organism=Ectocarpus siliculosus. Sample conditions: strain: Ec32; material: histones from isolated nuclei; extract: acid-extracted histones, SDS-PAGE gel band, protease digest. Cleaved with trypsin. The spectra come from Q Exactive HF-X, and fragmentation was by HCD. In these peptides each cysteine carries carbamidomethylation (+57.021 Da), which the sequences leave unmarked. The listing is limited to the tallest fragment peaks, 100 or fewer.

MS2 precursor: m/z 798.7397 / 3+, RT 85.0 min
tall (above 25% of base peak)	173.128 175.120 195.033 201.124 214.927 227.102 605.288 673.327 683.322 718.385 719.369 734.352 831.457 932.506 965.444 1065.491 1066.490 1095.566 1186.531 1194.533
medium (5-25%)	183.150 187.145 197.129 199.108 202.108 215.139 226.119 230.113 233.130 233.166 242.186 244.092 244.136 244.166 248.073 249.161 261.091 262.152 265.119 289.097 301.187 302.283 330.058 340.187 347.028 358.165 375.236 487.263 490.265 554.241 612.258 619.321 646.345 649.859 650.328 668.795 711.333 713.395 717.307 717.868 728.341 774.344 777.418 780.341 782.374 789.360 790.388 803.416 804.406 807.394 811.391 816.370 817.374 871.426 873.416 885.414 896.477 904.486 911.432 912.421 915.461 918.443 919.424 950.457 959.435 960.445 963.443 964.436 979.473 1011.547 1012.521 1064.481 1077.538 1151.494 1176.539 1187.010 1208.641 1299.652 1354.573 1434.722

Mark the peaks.
175.12 y1 +R, 262.15 y2 +S, 375.24 y3 +L, 490.27 y4 +D, 605.29 y5 +D, 718.39 y6 +L, 831.46 y7 +L, 932.51 y8 +T, 1095.57 y9 +Y, 1208.64 y10 +L, 1434.72 y12 +PE, 717.87 y12++, 242.19 b2 +LK, 713.40 b7, 873.42 b8 +C, 960.45 b9 +S, 1299.65 b12 +PEL, 650.33 b12++, 782.37 b14++ +YT, 244.14 y2-H2O, 915.46 y8-NH3, 1077.54 y9-H2O, 226.12 PAG internal, 340.19 PEL internal

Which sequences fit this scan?
#1 LKM[Oxidation]PAGVCSPELYTLLDDLSR, 99%